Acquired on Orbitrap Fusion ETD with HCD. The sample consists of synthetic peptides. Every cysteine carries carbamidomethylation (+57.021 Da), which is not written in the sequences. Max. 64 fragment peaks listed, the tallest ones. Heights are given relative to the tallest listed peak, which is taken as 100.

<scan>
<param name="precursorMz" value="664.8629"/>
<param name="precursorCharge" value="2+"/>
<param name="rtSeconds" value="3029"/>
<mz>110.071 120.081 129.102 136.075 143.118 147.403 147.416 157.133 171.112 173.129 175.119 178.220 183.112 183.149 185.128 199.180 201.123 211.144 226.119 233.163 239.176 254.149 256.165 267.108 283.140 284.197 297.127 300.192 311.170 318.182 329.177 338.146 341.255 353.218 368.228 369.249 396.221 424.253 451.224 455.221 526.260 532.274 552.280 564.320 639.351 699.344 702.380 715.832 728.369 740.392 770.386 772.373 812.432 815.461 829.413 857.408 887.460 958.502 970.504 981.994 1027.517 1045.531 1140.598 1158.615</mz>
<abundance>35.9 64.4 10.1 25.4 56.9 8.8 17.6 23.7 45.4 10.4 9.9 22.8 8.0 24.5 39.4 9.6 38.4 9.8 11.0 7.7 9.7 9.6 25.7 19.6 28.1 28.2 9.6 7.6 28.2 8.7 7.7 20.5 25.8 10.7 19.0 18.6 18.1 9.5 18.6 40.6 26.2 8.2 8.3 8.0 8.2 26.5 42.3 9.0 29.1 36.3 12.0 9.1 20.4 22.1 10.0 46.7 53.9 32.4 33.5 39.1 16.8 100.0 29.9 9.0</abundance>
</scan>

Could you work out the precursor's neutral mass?
1327.711 Da, i.e. (m/z − 1.00728) × 2.

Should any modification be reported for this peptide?
No, none.

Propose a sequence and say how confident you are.
GLISAFTIAHELG - confident

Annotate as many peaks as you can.
455.221 y4, 526.260 y5, 639.351 y6, 740.392 y7, 887.460 y8, 958.502 y9, 1045.531 y10, 1158.615 y11, 171.112 b2, 284.197 b3, 1140.598 b11, 311.170 y6-18^2, 1027.517 y10-18, 353.218 b4-18, 424.253 b5-18, 143.118 a2, 157.133 int(IA-28), 173.129 int(IS-28), 183.112 int(IS-18), 185.128 int(IA), 201.123 int(IS), 267.108 int(HE), 338.146 int(AHE), 451.224 int(IAHE), 110.071 imm(H), 120.081 imm(F)